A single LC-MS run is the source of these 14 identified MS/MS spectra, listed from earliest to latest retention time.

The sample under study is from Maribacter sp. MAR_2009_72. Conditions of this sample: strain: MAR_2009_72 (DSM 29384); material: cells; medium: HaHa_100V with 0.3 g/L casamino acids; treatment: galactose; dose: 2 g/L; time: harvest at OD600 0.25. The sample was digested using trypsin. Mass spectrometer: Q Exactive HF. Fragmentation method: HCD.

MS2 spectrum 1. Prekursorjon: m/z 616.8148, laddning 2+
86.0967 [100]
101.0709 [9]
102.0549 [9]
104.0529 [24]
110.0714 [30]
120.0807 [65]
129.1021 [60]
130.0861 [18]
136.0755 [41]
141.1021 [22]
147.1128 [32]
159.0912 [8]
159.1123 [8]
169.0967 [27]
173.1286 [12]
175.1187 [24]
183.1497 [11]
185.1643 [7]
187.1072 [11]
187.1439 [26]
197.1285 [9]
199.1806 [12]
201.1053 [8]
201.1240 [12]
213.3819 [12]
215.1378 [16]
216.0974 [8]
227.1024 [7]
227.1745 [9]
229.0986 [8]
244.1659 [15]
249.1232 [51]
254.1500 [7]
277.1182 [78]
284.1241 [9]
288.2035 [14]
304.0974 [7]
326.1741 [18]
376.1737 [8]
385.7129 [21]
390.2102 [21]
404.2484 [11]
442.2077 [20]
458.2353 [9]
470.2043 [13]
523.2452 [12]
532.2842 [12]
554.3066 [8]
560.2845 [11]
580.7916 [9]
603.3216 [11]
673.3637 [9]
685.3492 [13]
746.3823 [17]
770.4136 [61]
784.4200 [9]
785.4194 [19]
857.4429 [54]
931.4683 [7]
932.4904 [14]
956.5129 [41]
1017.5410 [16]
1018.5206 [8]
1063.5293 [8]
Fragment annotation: {"imm(L/I)": 86.0967, "b2": 277.1182, "imm(F)": 120.0807, "y6": 770.4136, "y7": 857.4429, "a2": 249.1232, "y8": 956.5129, "y1": 175.1187, "y6++": 385.7129, "y4": 560.2845, "imm(Q)": 101.0709, "imm(E)": 102.0549, "b6": 673.3637}
Best hit: FEVSPLQE[+14.0157]NR (85%)

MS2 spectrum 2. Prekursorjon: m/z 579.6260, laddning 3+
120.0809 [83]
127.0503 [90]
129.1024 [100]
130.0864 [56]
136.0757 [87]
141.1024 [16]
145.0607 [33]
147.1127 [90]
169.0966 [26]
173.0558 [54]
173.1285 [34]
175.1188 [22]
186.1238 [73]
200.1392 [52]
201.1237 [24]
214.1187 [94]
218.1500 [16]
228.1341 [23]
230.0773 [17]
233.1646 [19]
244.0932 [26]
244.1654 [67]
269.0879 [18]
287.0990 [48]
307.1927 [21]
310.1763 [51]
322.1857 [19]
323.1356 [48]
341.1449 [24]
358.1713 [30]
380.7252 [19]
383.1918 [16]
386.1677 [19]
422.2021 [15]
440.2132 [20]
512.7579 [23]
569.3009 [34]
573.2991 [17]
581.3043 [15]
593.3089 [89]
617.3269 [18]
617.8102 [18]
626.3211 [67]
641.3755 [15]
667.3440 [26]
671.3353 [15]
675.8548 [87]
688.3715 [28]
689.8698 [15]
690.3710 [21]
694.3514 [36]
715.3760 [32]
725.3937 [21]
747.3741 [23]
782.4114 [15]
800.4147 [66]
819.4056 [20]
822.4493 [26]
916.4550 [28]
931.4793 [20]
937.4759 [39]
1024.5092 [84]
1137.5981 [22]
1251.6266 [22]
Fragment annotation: {"y1-H2O": 129.1024, "internal NV": 214.1187, "y1": 147.1127, "y4": 593.3089, "imm(Y)": 136.0757, "y11++": 675.8548, "y8": 1024.5092, "internal NV-CO": 186.1238, "y10++": 626.3211, "y1-NH3": 130.0864, "b2": 173.0558, "internal NL-CO": 200.1392, "y2": 310.1763, "b3": 287.0990, "y7": 937.4759, "y5": 694.3514, "y9++": 569.3009, "internal LS-CO": 173.1285, "a2": 145.0607, "a4": 358.1713, "y6": 822.4493, "y11-NH3++": 667.3440, "internal LS": 201.1237, "internal NL": 228.1341, "y8++": 512.7579, "y10": 1251.6266, "y9": 1137.5981, "y12++": 725.3937, "b4": 386.1677, "b3-H2O": 269.0879, "y10-NH3++": 617.8102, "internal DN": 230.0773, "y13++": 782.4114}
Best hit: GDNVVNLSDKTPWYK via the M+1 peak (99%)

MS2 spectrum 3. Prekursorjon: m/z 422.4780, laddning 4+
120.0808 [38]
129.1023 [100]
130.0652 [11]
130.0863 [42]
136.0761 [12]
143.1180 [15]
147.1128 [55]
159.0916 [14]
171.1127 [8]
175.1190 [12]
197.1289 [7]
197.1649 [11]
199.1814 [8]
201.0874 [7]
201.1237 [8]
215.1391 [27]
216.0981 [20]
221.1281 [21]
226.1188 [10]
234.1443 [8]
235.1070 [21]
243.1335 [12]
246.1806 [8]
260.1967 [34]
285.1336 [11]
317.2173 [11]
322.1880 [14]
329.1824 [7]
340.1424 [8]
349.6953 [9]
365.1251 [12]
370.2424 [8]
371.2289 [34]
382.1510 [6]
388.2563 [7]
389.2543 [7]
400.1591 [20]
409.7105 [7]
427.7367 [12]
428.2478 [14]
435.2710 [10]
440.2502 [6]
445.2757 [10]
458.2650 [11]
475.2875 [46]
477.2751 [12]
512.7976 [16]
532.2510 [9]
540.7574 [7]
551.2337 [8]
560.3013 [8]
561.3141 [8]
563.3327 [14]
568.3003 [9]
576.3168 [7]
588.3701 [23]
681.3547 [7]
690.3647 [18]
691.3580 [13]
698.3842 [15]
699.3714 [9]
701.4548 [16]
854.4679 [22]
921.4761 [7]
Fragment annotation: {"y1-H2O": 129.1023, "y1": 147.1128, "y4": 475.2875, "y1-NH3": 130.0863, "imm(F)": 120.0808, "y2": 260.1967, "y3-NH3": 371.2289, "y5": 588.3701, "a2": 235.1070, "b3": 400.1591, "y6": 701.4548, "y4-NH3": 458.2650, "y3-H2O": 370.2424, "internal LSQ": 329.1824, "b9-H2O++": 540.7574, "y3": 388.2563, "b3-H2O": 382.1510}
Best hit: DFHLDNDKLLSQIK via the M+1 peak (98%)

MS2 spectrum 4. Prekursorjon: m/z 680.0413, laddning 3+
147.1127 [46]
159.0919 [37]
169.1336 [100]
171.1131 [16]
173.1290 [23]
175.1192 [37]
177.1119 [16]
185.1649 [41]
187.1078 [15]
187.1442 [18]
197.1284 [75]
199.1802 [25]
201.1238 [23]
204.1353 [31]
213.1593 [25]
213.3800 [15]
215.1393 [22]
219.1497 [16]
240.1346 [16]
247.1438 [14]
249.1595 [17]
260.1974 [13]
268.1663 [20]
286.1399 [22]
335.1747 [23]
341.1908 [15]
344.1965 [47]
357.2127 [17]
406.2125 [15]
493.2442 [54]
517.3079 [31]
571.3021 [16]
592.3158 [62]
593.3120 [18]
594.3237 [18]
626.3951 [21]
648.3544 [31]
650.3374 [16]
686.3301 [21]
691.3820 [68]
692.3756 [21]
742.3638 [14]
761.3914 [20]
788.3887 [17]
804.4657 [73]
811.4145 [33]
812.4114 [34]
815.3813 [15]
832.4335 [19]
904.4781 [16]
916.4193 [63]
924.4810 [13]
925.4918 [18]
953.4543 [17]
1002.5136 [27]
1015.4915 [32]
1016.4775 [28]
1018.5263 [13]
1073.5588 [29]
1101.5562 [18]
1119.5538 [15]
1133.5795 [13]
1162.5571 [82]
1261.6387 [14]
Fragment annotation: {"y8": 804.4657, "y7": 691.3820, "y6": 592.3158, "y5": 493.2442, "y1": 147.1127, "a2": 185.1649, "y2": 204.1353, "b2": 213.1593, "y3": 335.1747, "internal EVG": 286.1399, "b6": 626.3951, "b10-H2O": 1101.5562, "internal KEV": 357.2127, "b8": 904.4781, "y4": 406.2125, "y2-NH3": 187.1078, "b9": 1018.5263}
Best hit: VLKEVGYDNTLLVVSAMGK via the M+2 peak (99%)

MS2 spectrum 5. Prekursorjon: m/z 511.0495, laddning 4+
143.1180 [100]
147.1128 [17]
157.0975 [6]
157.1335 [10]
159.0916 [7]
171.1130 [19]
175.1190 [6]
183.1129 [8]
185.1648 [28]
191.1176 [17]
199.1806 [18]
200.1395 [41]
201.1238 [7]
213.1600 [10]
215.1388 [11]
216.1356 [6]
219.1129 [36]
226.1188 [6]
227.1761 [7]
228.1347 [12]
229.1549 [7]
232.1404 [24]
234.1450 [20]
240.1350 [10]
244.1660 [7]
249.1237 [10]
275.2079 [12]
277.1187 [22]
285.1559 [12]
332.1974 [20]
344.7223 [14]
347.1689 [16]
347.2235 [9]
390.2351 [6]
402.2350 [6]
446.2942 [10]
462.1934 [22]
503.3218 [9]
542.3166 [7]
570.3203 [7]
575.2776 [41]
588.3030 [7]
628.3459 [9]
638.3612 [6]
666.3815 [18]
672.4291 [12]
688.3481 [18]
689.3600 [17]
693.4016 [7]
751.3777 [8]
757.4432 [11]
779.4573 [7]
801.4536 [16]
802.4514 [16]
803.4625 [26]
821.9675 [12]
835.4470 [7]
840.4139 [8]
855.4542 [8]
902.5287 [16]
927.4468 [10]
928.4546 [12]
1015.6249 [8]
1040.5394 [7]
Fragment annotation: {"a2": 143.1180, "y7": 803.4625, "y2": 234.1450, "b2": 171.1130, "y1": 147.1128, "y8": 902.5287, "y6++": 344.7223, "b3": 285.1559, "y14++": 821.9675, "y13++": 757.4432, "y4-NH3++": 215.1388, "y4": 446.2942, "y3": 347.2235, "y11-NH3++": 628.3459, "y9": 1015.6249, "y12++": 693.4016, "b6-NH3": 638.3612, "y2-H2O": 216.1356, "y7++": 402.2350}
Best hit: GINIEKLQELVDNKVISK via the M+1 peak (99%)

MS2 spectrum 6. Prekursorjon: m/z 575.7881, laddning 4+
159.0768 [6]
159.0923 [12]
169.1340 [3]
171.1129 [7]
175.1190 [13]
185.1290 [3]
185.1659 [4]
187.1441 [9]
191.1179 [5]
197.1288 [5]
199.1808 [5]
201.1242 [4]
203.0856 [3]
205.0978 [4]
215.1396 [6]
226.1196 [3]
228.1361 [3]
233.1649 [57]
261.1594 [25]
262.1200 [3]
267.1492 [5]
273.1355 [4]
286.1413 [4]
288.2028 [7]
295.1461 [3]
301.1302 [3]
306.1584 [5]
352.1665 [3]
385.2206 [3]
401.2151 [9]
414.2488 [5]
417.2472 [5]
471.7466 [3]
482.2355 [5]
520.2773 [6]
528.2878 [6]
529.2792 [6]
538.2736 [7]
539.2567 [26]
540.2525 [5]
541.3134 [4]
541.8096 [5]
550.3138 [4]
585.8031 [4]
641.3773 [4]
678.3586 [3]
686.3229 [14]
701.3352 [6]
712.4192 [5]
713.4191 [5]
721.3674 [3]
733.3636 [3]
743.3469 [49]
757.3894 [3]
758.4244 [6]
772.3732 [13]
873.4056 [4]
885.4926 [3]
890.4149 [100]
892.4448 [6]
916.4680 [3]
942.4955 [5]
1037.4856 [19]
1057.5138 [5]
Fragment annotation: {"y1": 175.1190, "y6": 772.3732, "imm(W)": 159.0923, "y3": 401.2151, "y4": 538.2736, "b2": 159.0768, "y5": 701.3352, "y9": 1057.5138, "y8": 942.4955, "y10++": 585.8031, "y8++": 471.7466}
Best hit: SANWDKVNNVLN[+0.9840]GIAYHPER via the M+2 peak (90%)

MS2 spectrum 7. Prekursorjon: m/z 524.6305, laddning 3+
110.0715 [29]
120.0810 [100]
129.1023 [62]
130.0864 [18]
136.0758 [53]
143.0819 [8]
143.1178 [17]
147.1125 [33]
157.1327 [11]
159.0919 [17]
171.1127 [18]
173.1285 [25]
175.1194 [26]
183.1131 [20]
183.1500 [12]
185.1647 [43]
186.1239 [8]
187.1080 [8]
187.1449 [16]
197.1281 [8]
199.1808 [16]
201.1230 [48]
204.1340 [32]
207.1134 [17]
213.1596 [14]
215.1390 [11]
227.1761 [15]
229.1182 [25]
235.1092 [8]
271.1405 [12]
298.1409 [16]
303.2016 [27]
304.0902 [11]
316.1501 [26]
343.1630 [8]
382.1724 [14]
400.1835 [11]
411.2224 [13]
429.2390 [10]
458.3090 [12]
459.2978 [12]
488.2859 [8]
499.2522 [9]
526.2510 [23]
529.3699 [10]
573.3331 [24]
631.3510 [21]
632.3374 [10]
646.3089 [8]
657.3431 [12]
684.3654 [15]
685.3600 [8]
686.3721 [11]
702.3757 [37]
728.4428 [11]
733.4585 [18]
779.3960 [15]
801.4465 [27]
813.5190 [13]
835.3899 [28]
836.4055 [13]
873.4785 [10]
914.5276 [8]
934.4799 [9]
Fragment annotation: {"y1-H2O": 129.1023, "a2": 201.1230, "y7": 702.3757, "y1": 147.1125, "y2": 204.1340, "y3": 303.2016, "y8": 801.4465, "b3": 316.1501, "b2": 229.1182, "y6": 573.3331, "b5-H2O": 526.2510, "y1-NH3": 130.0864, "b3-H2O": 298.1409, "y7-H2O": 684.3654, "b4-H2O": 411.2224, "b6": 657.3431, "y5": 459.2978, "internal NGV": 271.1405, "internal VENG": 400.1835, "b4": 429.2390, "y2-H2O": 186.1239, "y9": 914.5276, "internal VEN": 343.1630, "y2-NH3": 187.1080}
Best hit: EVSLDILVENGVVGK via the M+1 peak (99%)

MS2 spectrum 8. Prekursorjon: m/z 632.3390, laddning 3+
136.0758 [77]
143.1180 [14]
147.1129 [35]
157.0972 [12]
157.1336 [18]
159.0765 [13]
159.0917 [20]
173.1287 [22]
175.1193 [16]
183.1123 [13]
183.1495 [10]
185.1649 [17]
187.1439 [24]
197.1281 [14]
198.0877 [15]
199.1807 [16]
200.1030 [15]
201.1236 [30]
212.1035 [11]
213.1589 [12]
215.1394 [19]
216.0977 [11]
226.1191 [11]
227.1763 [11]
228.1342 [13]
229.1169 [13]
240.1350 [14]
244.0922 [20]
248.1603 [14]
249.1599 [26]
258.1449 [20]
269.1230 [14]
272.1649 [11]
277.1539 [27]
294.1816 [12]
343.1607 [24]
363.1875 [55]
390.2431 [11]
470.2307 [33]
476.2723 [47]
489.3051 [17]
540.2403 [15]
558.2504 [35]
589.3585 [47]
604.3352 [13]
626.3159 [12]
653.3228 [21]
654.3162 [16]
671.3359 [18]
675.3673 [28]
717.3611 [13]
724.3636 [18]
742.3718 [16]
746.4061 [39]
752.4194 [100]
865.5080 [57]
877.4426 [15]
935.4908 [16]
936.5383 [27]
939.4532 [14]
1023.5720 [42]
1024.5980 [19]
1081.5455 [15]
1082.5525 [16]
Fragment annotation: {"y6": 752.4194, "imm(Y)": 136.0758, "y7": 865.5080, "y3": 363.1875, "y4": 476.2723, "y5": 589.3585, "y9": 1023.5720, "y1": 147.1129, "b6": 558.2504, "internal LS": 201.1236, "internal IY": 277.1539, "y8": 936.5383, "internal IY-CO": 249.1599, "internal NDI": 343.1607, "internal LS-CO": 173.1287, "b7-H2O": 653.3228, "b3": 258.1449, "b7": 671.3359, "b8-H2O": 724.3636, "b8": 742.3718, "b7-NH3": 654.3162, "internal LL-CO": 199.1807, "internal QS-H2O": 198.0877, "internal AQ": 200.1030, "b6-H2O": 540.2403, "b3-H2O": 240.1350, "b10-H2O": 939.4532, "internal GT": 159.0765, "internal LS-H2O": 183.1123, "internal DI": 229.1169, "b2": 157.0972, "internal LL": 227.1763, "internal QS": 216.0977}
Best hit: VGTANDIAQSAIYLLSEK via the M+2 peak (99%)

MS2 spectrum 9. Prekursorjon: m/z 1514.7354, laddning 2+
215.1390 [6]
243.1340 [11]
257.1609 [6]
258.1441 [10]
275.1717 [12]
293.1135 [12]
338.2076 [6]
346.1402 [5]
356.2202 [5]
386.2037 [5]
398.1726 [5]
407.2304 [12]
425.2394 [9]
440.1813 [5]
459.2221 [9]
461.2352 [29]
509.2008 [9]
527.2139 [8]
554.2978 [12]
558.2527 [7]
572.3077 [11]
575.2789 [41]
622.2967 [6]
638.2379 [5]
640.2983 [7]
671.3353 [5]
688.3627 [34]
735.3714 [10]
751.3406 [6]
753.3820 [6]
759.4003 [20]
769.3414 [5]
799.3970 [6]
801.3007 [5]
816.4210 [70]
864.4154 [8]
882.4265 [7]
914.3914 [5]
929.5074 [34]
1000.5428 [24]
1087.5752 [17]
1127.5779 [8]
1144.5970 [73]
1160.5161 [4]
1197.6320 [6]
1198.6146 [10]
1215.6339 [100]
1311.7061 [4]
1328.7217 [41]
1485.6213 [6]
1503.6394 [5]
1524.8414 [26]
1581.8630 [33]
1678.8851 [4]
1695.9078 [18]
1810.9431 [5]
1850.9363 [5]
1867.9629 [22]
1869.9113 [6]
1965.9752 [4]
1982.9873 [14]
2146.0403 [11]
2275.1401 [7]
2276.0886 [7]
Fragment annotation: {"y13": 1215.6339, "y12": 1144.5970, "y8": 816.4210, "y5": 575.2789, "y14": 1328.7217, "y6": 688.3627, "y9": 929.5074, "y17": 1581.8630, "y4": 461.2352, "y16": 1524.8414, "y10": 1000.5428, "y20": 1867.9629, "y7": 759.4003, "y18": 1695.9078, "y11": 1087.5752, "y21": 1982.9873, "internal YE": 293.1135, "y2": 275.1717, "b5-H2O": 572.3077, "y22": 2146.0403, "b2": 243.1340, "y13-NH3": 1198.6146, "b6-H2O": 735.3714, "y2-NH3": 258.1441, "b4-H2O": 425.2394, "internal SFYE": 527.2139, "y12-NH3": 1127.5779, "b7-H2O": 864.4154, "y5-NH3": 558.2527, "b7": 882.4265, "y8-NH3": 799.3970, "b3-H2O": 338.2076, "y13-H2O": 1197.6320, "b13-H2O": 1485.6213, "y2-H2O": 257.1609, "b6": 753.3820, "a2": 215.1390, "y20-NH3": 1850.9363, "internal SFY": 398.1726, "y19": 1810.9431, "internal FYE": 440.1813, "b13": 1503.6394, "y6-NH3": 671.3353, "b3": 356.2202, "y3-H2O": 386.2037, "y18-NH3": 1678.8851, "b9": 1160.5161}
Best hit: ELLSFYEYDGDNGPVIAGSALGALNGEQK via the M+1 peak (99%)

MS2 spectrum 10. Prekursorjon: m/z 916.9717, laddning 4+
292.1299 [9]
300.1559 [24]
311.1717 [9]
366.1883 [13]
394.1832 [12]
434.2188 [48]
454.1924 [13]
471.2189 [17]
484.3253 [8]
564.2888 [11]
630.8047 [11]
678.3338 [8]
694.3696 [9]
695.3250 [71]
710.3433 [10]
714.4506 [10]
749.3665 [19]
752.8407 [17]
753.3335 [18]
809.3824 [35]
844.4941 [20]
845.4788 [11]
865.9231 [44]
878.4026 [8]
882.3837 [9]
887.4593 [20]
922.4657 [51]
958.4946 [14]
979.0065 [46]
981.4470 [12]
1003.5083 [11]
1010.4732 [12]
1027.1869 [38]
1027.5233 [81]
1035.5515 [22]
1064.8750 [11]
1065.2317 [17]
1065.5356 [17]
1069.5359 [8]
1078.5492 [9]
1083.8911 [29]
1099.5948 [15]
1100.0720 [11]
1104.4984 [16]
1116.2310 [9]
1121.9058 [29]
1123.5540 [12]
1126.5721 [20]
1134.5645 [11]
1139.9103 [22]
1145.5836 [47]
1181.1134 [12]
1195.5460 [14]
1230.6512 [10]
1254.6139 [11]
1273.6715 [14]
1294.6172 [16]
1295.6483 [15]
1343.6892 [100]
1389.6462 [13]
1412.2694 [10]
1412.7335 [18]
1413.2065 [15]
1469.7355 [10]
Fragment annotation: {"y22++": 1343.6892, "y26+++ 13C": 1027.5233, "y11++": 695.3250, "y15++": 922.4657, "y3": 434.2188, "y30+++": 1145.5836, "y16++": 979.0065, "y14++": 865.9231, "y26+++": 1027.1869, "y13++": 809.3824, "y29+++": 1121.9058, "y28+++": 1083.8911, "b3": 300.1559, "y17++": 1035.5515, "y6": 749.3665, "b5": 471.2189, "y12++": 752.8407, "y9": 1104.4984, "b18-NH3++": 958.4946, "b5-NH3": 454.1924, "y11": 1389.6462, "y19++": 1181.1134, "internal AANH": 394.1832, "y25+++": 1003.5083, "y10++": 630.8047, "y27+++": 1064.8750, "y20++": 1230.6512, "internal YQ": 292.1299, "y7": 878.4026}
Best hit: DIANGIAANHPEVYQIILLIDERPEEVTDMQR via the M+2 peak (85%); or DIANGIAAN[+0.9840]HPEVYQIILLIDERPEEVTDMQR via the M+1 peak (15%)

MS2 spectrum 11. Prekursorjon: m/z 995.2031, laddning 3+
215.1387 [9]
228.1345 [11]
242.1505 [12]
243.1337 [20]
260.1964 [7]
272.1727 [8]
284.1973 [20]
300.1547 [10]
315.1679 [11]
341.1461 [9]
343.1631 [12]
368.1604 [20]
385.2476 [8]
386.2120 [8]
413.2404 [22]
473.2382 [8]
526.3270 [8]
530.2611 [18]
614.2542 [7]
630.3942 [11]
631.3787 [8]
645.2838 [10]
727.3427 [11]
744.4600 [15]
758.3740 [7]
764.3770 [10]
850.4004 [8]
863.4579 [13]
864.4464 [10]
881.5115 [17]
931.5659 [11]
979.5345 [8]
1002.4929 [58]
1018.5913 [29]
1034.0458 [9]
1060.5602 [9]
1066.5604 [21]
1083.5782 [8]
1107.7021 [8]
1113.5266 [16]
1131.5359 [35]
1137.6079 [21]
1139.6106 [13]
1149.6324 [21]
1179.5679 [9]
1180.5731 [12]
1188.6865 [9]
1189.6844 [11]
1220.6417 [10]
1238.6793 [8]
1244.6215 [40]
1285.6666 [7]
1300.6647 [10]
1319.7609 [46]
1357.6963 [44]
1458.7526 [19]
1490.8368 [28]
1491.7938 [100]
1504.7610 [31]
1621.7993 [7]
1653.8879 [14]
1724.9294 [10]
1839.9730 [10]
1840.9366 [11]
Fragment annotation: {"parent++": 1491.7938, "y11": 1319.7609, "y13": 1490.8368, "b4": 413.2404, "b3": 284.1973, "y7": 881.5115, "y6": 744.4600, "y14": 1653.8879, "internal NLD": 343.1631, "internal LDA": 300.1547, "y15": 1724.9294, "y18++": 1034.0458, "a4": 385.2476, "b5": 526.3270, "y19++": 1083.5782, "y2": 260.1964}
Best hit: GLIELQYVNLDAYGNPDLLHLEELLK via the M+1 peak (99%)

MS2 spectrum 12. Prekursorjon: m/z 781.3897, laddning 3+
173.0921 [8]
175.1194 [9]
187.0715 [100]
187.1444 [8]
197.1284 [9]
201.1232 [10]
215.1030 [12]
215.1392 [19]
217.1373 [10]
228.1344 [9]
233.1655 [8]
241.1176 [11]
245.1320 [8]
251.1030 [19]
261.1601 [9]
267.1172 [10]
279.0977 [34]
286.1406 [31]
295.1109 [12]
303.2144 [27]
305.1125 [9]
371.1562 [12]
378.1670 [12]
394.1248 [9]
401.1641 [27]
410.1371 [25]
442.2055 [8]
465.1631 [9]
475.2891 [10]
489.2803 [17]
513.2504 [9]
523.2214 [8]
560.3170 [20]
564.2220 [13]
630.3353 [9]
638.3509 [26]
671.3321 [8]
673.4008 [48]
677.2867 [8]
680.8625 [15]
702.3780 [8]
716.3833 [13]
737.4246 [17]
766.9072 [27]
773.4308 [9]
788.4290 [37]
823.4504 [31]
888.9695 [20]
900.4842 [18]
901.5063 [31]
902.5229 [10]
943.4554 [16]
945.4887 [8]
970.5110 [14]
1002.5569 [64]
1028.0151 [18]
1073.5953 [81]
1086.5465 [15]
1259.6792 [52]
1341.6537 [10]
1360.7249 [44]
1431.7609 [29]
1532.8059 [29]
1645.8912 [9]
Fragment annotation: {"b2": 187.0715, "y10": 1073.5953, "y9": 1002.5569, "y11": 1259.6792, "y6": 673.4008, "y12": 1360.7249, "y7": 788.4290, "internal DY": 279.0977, "b3": 286.1406, "y8": 901.5063, "y15++": 823.4504, "y13": 1431.7609, "y14": 1532.8059, "b4": 401.1641, "y14++": 766.9072, "y2": 303.2144, "internal DYM": 410.1371, "y16++": 888.9695, "y5": 560.3170, "internal LT": 215.1392, "internal DY-CO": 251.1030, "y18++": 1028.0151, "y4": 489.2803, "y12++": 680.8625, "y17++": 970.5110, "y13++": 716.3833, "internal YM": 295.1109, "internal VDY": 378.1670, "internal VD": 215.1030, "internal YM-CO": 267.1172, "internal ML-CO": 217.1373, "y11++": 630.3353, "y15": 1645.8912, "internal LT-H2O": 197.1284, "internal LT-CO": 187.1444, "internal DYML": 523.2214, "internal ML": 245.1320, "internal TA": 173.0921}
Best hit: DAVDYMLTATWATLDLAADRK via the M+2 peak (99%)

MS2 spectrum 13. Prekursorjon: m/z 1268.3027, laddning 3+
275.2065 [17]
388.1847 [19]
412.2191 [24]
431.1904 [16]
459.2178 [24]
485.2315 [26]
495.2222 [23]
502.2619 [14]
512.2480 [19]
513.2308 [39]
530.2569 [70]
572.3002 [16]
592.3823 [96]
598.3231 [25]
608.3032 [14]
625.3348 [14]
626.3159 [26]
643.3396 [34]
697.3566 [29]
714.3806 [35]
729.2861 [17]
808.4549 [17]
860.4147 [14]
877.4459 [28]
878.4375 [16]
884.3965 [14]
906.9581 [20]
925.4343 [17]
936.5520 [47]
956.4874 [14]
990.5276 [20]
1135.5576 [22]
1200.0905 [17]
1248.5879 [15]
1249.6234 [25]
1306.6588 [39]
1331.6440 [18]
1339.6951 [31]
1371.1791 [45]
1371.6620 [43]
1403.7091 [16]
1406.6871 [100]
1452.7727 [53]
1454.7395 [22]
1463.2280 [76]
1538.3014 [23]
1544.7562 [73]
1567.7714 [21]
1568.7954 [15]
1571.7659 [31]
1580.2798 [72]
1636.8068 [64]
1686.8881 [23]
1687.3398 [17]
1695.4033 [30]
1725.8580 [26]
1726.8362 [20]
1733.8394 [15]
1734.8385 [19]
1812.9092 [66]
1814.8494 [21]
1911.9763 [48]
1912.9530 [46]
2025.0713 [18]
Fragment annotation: {"y26++": 1406.6871, "y5": 592.3823, "y27++": 1463.2280, "y28++": 1544.7562, "y29++": 1580.2798, "b6": 530.2569, "y17": 1812.9092, "y30++": 1636.8068, "y13": 1452.7727, "y18": 1911.9763, "y8": 936.5520, "y25++": 1371.1791, "y24++": 1306.6588, "b6-NH3": 513.2308, "b8": 714.3806, "b7": 643.3396, "y12": 1339.6951, "y29-NH3++": 1571.7659, "b8-NH3": 697.3566, "b9": 877.4459, "y16": 1725.8580, "b7-NH3": 626.3159, "y23++": 1249.6234, "y21++": 1135.5576, "y27-NH3++": 1454.7395, "y14": 1567.7714, "y17++": 906.9581, "b10": 990.5276, "internal SSNV": 388.1847, "y32-NH3++": 1734.8385, "b6-H2O": 512.2480, "y19": 2025.0713, "y7": 808.4549, "y2": 275.2065, "y22++": 1200.0905, "b5": 431.1904, "b14": 1403.7091, "a6": 502.2619, "b9-NH3": 860.4147, "y18++": 956.4874, "b7-H2O": 625.3348}
Best hit: AASSNVLAYLAENVENMIVSSADLSNSDKTDGFLKK via the M+1 peak (99%)

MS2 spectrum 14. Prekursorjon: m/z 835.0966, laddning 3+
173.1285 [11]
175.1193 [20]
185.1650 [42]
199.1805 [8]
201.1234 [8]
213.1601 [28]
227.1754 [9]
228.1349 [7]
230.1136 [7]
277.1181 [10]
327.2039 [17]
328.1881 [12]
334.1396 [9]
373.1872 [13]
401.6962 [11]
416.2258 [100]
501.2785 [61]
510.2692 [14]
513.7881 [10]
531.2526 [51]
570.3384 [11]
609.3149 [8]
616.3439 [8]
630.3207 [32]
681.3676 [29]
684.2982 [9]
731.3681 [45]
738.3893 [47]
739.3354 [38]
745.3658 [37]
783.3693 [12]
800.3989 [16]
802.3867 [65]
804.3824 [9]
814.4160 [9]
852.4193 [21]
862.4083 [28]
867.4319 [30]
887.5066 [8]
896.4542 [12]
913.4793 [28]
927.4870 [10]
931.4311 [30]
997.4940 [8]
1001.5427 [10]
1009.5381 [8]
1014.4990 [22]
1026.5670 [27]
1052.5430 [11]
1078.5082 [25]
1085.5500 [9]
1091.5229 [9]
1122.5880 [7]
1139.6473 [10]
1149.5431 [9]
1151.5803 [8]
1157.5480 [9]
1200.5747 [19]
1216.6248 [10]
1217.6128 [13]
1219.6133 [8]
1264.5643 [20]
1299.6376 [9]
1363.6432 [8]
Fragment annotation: {"y7": 802.3867, "y4": 501.2785, "y7-CH4SO": 738.3893, "a2": 185.1650, "y6": 745.3658, "y8-CH4SO": 867.4319, "y8": 931.4311, "y6-CH4SO": 681.3676, "b9": 913.4793, "b2": 213.1601, "b10": 1026.5670, "y9": 1078.5082, "y19-NH3++": 1014.4990, "y1": 175.1193, "y11": 1264.5643, "b3": 327.2039, "b8": 800.3989, "y6++": 373.1872, "internal LVD": 328.1881, "b9-NH3": 896.4542, "b8-NH3": 783.3693, "y7++": 401.6962, "b11": 1139.6473, "internal FE": 277.1181, "internal LL": 227.1754, "y12-CH4SO": 1299.6376, "b7-NH3": 684.2982, "y10": 1149.5431, "internal DAF": 334.1396, "y12": 1363.6432, "b10-NH3": 1009.5381, "internal LL-CO": 199.1805, "internal QT": 230.1136, "internal LN": 228.1349}
Best hit: VLNMADGVLLLVDAFEGPM[+15.9949]PQTR via the M+1 peak (99%)